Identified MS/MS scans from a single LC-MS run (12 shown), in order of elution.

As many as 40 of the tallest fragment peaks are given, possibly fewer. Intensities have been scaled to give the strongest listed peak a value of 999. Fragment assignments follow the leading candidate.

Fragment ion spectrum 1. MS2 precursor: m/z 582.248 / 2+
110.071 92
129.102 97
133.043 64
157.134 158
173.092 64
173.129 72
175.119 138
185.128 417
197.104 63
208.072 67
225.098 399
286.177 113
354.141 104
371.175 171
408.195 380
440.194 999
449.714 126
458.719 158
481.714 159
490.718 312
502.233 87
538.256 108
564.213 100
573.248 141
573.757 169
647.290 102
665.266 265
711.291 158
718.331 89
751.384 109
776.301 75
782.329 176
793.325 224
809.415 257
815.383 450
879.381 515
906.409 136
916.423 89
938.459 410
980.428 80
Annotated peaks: 175.119 (y1); 564.213 (y5); 665.266 (y6); 793.325 (y7); 906.409 (y8); 502.233 (y9²⁺); 371.175 (b3); 776.301 (y7-NH3); 133.043 (a1); 573.248 (precursor-H2O²⁺)
Suggested sequence: C(cam)PLQTGC(cam)GDR
ID confidence: 99%
Next best: none in contention
Explained intensity: 18%; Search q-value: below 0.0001
Probably co-isolated: LATPAQM(ox)NM(ox)R [z=2] - 185.128 (b2); 286.177 (b3); 711.291 (y5); 782.329 (y6); 879.381 (y7); 980.428 (y8)

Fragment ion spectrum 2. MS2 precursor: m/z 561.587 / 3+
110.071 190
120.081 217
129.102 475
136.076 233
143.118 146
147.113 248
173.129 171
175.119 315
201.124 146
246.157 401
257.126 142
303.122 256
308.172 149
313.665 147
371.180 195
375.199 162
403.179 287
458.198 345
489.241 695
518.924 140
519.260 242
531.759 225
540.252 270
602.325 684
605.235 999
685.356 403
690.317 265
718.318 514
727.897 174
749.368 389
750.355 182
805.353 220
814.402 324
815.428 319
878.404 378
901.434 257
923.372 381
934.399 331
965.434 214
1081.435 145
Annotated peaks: 175.119 (y1); 246.157 (y2); 375.199 (y3); 489.241 (y4); 602.325 (y5); 749.368 (y6); 878.404 (y7); 965.434 (y8); 458.198 (b4); 605.235 (b5); 303.122 (b5²⁺); 718.318 (b6); 805.353 (b7); 403.179 (b7²⁺); 934.399 (b8); 1081.435 (b9); 814.402 (y7-CH4SO); 901.434 (y8-CH4SO); 540.252 (precursor-CH4SO³⁺); 173.129 (int. IS-CO); 201.124 (int. IS)
Suggested sequence: ARDDM(ox)ISEM(ox)LNEAR
ID confidence: 99%
Next best: none in contention
Explained intensity: 63%; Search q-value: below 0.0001

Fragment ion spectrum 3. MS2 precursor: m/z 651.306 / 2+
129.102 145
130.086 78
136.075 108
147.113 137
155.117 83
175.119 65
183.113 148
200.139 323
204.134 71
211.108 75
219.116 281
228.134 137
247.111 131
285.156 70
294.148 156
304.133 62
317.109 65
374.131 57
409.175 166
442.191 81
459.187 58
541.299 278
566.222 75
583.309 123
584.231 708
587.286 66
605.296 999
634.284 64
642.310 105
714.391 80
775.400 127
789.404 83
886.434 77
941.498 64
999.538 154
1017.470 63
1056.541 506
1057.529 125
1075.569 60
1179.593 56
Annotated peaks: 147.113 (y1); 294.148 (y2); 409.175 (y3); 605.296 (y5); 775.400 (y7); 211.108 (b2); 584.231 (b6); 129.102 (y1-H2O); 130.086 (y1-NH3); 541.299 (y5-CH4SO); 587.286 (y5-H2O); 566.222 (b6-H2O); 183.113 (a2); 285.156 (int. NGL); 317.109 (int. SDN); 374.131 (int. SDNG); 459.187 (int. PVDM(ox))
Suggested sequence: (pyro)-QVSDNGLPVDM(ox)K
ID confidence: 99%
Next best: none in contention
Explained intensity: 54%; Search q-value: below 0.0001

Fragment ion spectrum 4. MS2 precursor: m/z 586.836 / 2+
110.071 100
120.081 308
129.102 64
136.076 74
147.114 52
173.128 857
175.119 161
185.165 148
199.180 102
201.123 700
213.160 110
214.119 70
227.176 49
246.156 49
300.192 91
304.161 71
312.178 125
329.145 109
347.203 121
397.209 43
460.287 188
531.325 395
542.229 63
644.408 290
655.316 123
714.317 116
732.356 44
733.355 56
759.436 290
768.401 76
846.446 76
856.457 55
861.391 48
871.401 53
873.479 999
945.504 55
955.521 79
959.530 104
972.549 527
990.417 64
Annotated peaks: 175.119 (y1); 246.156 (y2); 347.203 (y3); 460.287 (y4); 531.325 (y5); 644.408 (y6); 759.436 (y7); 873.479 (y8); 972.549 (y9); 201.123 (b2); 300.192 (b3); 856.457 (y8-NH3); 955.521 (y9-NH3); 397.209 (b4-NH3); 173.128 (a2); 185.165 (int. LV-CO); 213.160 (int. LV); 214.119 (int. VN); 329.145 (int. VND)
Suggested sequence: SLVNDLALTAR
ID confidence: 99%
Next best: none in contention
Explained intensity: 74%; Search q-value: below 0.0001

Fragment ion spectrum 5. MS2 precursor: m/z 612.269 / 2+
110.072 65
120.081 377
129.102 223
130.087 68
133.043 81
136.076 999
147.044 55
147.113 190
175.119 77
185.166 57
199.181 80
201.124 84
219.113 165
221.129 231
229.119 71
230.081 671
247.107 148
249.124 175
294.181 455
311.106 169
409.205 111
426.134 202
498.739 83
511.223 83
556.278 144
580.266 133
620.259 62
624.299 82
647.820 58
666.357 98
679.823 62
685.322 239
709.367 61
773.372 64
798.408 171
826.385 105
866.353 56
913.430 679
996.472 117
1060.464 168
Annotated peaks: 147.113 (y1); 294.181 (y2); 409.205 (y3); 556.278 (y4); 685.322 (y5); 798.408 (y6); 913.430 (y7); 1060.464 (y8); 311.106 (b2); 426.134 (b3); 129.102 (y1-H2O); 130.087 (y1-NH3); 996.472 (y8-CH4SO); 247.107 (b2-CH4SO); 866.353 (b7-CH4SO); 580.266 (precursor-CH4SO²⁺); 201.124 (int. DI-CO); 229.119 (int. DI); 120.081 (imm. F); 136.076 (imm. Y)
Suggested sequence: YM(ox)DIEFDFK
ID confidence: 99%
Next best: none in contention
Explained intensity: 67%; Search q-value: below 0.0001

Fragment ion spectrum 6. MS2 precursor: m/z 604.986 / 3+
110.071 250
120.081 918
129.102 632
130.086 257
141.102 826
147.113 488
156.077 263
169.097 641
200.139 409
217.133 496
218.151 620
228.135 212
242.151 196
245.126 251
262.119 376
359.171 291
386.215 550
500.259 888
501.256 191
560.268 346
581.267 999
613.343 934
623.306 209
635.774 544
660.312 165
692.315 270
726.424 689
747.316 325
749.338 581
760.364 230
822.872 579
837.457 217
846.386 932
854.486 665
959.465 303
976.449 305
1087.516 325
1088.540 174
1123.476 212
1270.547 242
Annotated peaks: 386.215 (y3); 500.259 (y4); 613.343 (y5); 726.424 (y6); 854.486 (y7); 747.316 (b7); 846.386 (b8); 959.465 (b9); 837.457 (y7-NH3)
Suggested sequence: VKDSDDSVIQLLNPNR
ID confidence: 90%
Next best: none in contention
Explained intensity: 31%; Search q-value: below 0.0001
Probably co-isolated: APFNIFM(ox)SEHFEEAK [z=3] - 147.113 (y1); 169.097 (b2); 218.151 (y2); 623.306 (y5); 760.364 (y6); 1123.476 (y9); 1270.547 (y10)

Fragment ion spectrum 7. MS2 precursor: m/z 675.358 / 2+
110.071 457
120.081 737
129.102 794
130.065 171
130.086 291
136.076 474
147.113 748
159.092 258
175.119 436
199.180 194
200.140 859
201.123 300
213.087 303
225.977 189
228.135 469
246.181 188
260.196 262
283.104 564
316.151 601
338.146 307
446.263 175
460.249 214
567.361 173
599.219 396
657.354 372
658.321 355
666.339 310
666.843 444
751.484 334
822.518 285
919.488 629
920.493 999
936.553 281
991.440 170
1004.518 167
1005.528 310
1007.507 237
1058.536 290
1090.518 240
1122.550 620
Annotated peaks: 147.113 (y1); 260.196 (y2); 567.361 (y5); 751.484 (y7); 822.518 (y8); 936.553 (y9); 283.104 (b3); 599.219 (b6); 991.440 (b10); 1090.518 (b11); 129.102 (y1-H2O); 130.086 (y1-NH3); 666.339 (precursor-H2O²⁺); 666.843 (precursor-NH3²⁺); 110.071 (imm. H)
Suggested sequence: (pyro)-QGNMNAALHAVLK
ID confidence: 90%
Next best: none in contention
Explained intensity: 37%; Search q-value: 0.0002

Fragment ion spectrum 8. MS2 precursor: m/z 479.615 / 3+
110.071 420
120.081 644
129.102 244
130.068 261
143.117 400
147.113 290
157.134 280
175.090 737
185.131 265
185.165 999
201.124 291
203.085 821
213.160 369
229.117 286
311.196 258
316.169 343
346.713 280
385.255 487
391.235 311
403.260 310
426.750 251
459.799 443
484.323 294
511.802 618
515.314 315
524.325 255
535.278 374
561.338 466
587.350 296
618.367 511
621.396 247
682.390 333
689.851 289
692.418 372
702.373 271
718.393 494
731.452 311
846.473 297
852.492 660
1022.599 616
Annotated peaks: 147.113 (y1); 682.390 (y6); 852.492 (y8); 426.750 (y8²⁺); 1022.599 (y10); 511.802 (y10²⁺); 561.338 (y11²⁺); 203.085 (b2); 316.169 (b3); 129.102 (y1-H2O); 175.090 (a2); 110.071 (imm. H)
Suggested sequence: MALVGLGIDHAVLK
ID confidence: 90%
Next best: none in contention
Explained intensity: 36%; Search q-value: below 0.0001

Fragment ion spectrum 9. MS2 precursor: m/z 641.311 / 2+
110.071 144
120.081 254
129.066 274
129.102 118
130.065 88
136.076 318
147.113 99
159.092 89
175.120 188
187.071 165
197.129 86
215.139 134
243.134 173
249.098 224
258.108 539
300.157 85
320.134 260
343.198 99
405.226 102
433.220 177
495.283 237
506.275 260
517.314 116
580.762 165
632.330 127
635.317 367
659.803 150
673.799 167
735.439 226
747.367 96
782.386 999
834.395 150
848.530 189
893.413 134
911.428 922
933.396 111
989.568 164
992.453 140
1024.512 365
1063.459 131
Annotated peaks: 175.120 (y1); 506.275 (y4); 635.317 (y5); 782.386 (y6); 911.428 (y7); 1024.512 (y8); 129.066 (b2); 258.108 (b3); 893.413 (y7-H2O); 187.071 (int. GE); 215.139 (int. EL-CO); 243.134 (int. EL); 300.157 (int. GEL); 120.081 (imm. F)
Suggested sequence: AGELEFESLMR
ID confidence: 99%
Next best: none in contention
Explained intensity: 55%; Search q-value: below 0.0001

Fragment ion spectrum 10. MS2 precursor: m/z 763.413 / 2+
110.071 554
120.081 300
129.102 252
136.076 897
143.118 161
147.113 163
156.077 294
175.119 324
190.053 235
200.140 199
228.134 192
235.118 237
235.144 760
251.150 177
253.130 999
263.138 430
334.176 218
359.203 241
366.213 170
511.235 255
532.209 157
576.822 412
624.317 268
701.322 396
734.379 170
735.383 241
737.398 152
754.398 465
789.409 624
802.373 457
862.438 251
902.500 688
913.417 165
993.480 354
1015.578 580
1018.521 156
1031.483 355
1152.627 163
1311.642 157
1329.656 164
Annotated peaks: 175.119 (y1); 789.409 (y7); 902.500 (y8); 1015.578 (y9); 1152.627 (y10); 576.822 (y10²⁺); 511.235 (b4); 624.317 (b5); 737.398 (b6); 754.398 (precursor-H2O²⁺); 110.071 (imm. H)
Suggested sequence: EMLHLLGIESIDR
ID confidence: 90%
Next best: none in contention
Explained intensity: 33%; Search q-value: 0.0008

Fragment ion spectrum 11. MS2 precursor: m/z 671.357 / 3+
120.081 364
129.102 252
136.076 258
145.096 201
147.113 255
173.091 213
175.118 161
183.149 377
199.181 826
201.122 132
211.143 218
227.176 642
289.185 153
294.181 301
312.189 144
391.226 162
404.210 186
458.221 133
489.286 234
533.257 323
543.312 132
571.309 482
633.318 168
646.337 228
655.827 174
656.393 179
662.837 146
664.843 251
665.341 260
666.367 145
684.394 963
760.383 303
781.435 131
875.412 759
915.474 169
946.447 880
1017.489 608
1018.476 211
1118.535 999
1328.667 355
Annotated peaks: 147.113 (y1); 289.185 (y3); 145.096 (y3²⁺); 404.210 (y4); 533.257 (y5); 646.337 (y6); 760.383 (y7); 875.412 (y8); 946.447 (y9); 1017.489 (y10); 1118.535 (y11); 1328.667 (y13); 664.843 (y13²⁺); 227.176 (b2); 571.309 (b6); 684.394 (b7); 781.435 (b8); 129.102 (y1-H2O); 201.122 (y2-NH3); 655.827 (y13-H2O²⁺); 199.181 (a2); 543.312 (a6); 173.091 (int. TA); 183.149 (int. LP-CO); 211.143 (int. LP); 294.181 (int. PIT-H2O); 312.189 (int. PIT); 665.341 (y13²⁺ iso1)
Suggested sequence: ILAESGLPITAADNLEDAAK
ID confidence: 99%
Next best: none in contention
Explained intensity: 82%; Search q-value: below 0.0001

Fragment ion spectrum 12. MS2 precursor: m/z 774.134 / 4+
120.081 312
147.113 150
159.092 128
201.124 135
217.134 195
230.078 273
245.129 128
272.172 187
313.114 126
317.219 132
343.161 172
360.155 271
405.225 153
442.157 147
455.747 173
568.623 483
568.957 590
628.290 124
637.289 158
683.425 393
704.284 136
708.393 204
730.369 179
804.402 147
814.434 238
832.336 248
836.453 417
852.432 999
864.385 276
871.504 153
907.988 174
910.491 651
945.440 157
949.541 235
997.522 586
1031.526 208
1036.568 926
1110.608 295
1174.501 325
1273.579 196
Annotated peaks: 272.172 (y2); 910.491 (y8); 455.747 (y8²⁺); 997.522 (y9); 1110.608 (y10); 730.369 (y13²⁺); 852.432 (y15²⁺); 568.623 (y15³⁺); 230.078 (b2); 864.385 (b8); 313.114 (b3-H2O); 442.157 (b4-H2O); 1273.579 (b13-H2O); 637.289 (b13-H2O²⁺); 201.124 (int. LS); 217.134 (int. PF-CO); 245.129 (int. PF); 360.155 (int. PFD); 405.225 (int. PGHI); 120.081 (imm. F); 568.957 (y15³⁺ iso1)
Suggested sequence: DNTEPGHIPGSVSVPFDSFLSPSGHFLPR
ID confidence: 90%
Next best: none in contention
Explained intensity: 58%; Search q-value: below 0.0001

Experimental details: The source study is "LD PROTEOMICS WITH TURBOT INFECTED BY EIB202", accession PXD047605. Species: Scophthalmus maximus. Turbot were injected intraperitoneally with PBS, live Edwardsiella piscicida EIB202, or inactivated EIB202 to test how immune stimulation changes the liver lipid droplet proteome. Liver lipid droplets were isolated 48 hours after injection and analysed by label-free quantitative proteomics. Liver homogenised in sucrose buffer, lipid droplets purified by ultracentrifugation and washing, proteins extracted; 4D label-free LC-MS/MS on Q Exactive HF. Sample details: material: liver lipid droplets; time: 48 hours post-injection; treatment: PBS injection (control). Cleaved with trypsin. The fragmentation method was HCD, and the measurements were made on Q Exactive HF.